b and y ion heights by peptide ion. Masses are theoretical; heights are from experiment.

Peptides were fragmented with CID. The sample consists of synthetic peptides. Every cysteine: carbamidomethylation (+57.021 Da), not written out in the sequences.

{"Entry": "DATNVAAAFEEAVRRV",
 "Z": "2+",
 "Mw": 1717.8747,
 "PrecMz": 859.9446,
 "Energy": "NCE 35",
 "m_z": [274.187, 288.119, 402.162, 430.288, 501.230, 503.277, 529.357, 538.796, 572.267, 574.315, 600.394, 609.833, 643.305, 659.367, 714.342, 716.389, 723.355, 729.437, 766.913, 801.405, 802.431, 861.410, 990.453, 1005.548, 1076.585, 1119.495, 1147.622, 1190.532, 1218.659, 1289.601, 1317.727, 1431.770, 1445.702, 1532.818, 1601.803],
 "h": [1, 1, 1, 1, 3, 1, 1, 1, 1, 1, 4, 3, 1, 2, 2, 2, 1, 5, 2, 10, 100, 1, 1, 1, 1, 1, 1, 1, 2, 1, 1, 1, 2, 1, 1],
 "label": ["y2", "b3", "b4", "y3", "b5", "y8++", "y4", "y9++", "b6", "y10++", "y5", "y11++", "b7", "y12++", "b8", "y13++", "b14++", "y6", "y14++", "b15++", "y15++", "b9", "b10", "y8", "y9", "b11", "y10", "b12", "y11", "b13", "y12", "y13", "b14", "y14", "b15"]}

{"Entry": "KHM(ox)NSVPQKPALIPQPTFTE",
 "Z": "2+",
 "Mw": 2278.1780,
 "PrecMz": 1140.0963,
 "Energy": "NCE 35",
 "m_z": [396.177, 413.197, 497.224, 527.240, 582.303, 594.277, 614.271, 671.374, 674.364, 713.340, 722.336, 730.906, 735.404, 779.432, 783.930, 810.393, 819.388, 833.464, 843.461, 891.988, 932.472, 938.451, 942.512, 1007.519, 1016.046, 1045.556, 1066.546, 1066.570, 1076.049, 1116.594, 1163.599, 1213.646, 1234.636, 1341.741, 1347.720, 1460.804, 1469.800, 1557.857, 1566.853, 1665.921, 1685.916, 1752.953, 1866.996],
 "h": [1, 1, 1, 1, 1, 53, 4, 1, 1, 34, 2, 1, 1, 1, 1, 1, 100, 1, 5, 1, 20, 6, 5, 5, 14, 4, 42, 42, 43, 1, 1, 28, 4, 8, 12, 98, 1, 3, 92, 4, 15, 3, 3],
 "label": ["y3", "b3", "y4", "b4", "b10++", "y5", "b5", "y12++", "b12++", "b6", "y6", "b13++", "y13++", "b14++", "y14++", "b7", "y7", "y15++", "b15++", "b16++", "y8", "b8", "b17++", "y18++", "b18++", "y9", "b9", "b19++", "y19++", "y10", "b10", "y11", "b11", "y12", "b12", "b13", "y13", "b14", "y14", "y15", "b15", "y16", "y17"]}

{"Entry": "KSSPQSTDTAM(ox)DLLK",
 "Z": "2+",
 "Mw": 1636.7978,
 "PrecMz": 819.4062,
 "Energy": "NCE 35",
 "m_z": [260.197, 303.166, 373.281, 404.218, 416.196, 488.308, 502.238, 512.255, 528.278, 615.310, 619.800, 633.269, 635.343, 668.327, 689.811, 706.380, 711.843, 716.357, 746.353, 755.359, 807.428, 831.384, 922.455, 932.432, 1003.469, 1023.503, 1110.535, 1150.505, 1265.531, 1335.646, 1378.615, 1422.678, 1491.700, 1509.710],
 "h": [2, 2, 5, 1, 1, 3, 1, 1, 2, 3, 1, 4, 2, 8, 4, 9, 6, 5, 1, 100, 7, 3, 3, 1, 2, 4, 2, 1, 4, 6, 3, 2, 4, 4],
 "label": ["y2", "b3", "y3", "y7++", "b8++", "y4", "b10++", "y9++", "b5", "b6", "y11++", "b12++", "y5", "y12++", "b13++", "y6", "y13++", "b7", "b14++", "y14++", "y7", "b8", "y8", "b9", "b10", "y9", "y10", "b11", "b12", "y12", "b13", "y13", "b14", "y14"]}